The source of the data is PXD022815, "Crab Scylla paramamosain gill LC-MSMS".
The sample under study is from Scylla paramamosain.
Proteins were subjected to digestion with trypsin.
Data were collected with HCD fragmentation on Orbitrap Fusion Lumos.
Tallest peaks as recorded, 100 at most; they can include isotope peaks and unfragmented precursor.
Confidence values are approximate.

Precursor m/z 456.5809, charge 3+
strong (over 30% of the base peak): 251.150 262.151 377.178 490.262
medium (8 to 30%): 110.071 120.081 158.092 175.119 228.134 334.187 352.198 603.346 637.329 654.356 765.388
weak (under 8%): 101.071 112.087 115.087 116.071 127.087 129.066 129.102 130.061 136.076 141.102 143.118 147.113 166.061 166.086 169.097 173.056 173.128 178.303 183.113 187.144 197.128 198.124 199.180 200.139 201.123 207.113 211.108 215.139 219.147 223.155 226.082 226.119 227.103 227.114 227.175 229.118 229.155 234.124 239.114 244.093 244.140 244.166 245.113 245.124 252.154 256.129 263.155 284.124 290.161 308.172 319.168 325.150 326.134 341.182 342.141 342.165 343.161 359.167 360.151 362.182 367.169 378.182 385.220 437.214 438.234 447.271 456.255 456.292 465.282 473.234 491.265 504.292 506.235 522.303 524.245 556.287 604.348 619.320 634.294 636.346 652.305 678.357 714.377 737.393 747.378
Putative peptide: LHTLGDQLLDSR
Estimated confidence: very strong
Mods: none
Molecular formula: C58H98N18O20
Theoretical neutral mass: 1366.7205 Da
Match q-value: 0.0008
From protein: Laminin subunit beta-1 (O3P69_007682, A0AAW0UY27)
Peak labels: 175.119 = y1 | 262.151 = y2 | 377.178 = y3 | 490.262 = y4 | 603.346 = y5 | 251.150 = b2 | 352.198 = b3 | 465.282 = b4 | 522.303 = b5 | 637.329 = b6 | 319.168 = b6²⁺ | 765.388 = b7 | 158.092 = y1-NH3 | 244.140 = y2-H2O | 245.124 = y2-NH3 | 359.167 = y3-H2O | 360.151 = y3-NH3 | 473.234 = y4-NH3 | 714.377 = y6-NH3 | 334.187 = b3-H2O | 447.271 = b4-H2O | 504.292 = b5-H2O | 619.320 = b6-H2O | 747.378 = b7-H2O | 223.155 = a2 | 737.393 = a7 | 173.056 = GD internal | 187.144 = TL-CO internal | 197.128 = TL-H2O internal | 199.180 = LL-CO internal | 201.123 = LD-CO internal | 215.139 = TL internal | 227.175 = LL internal | 229.118 = LD internal | 239.114 = HT internal | 244.093 = DQ internal | 101.071 = imm. Q | 110.071 = imm. H | 112.087 = imm. R-NH3 | 252.154 = b2 isotope | 263.155 = y2 isotope | 378.182 = y3 isotope | 491.265 = y4 isotope | 604.348 = y5 isotope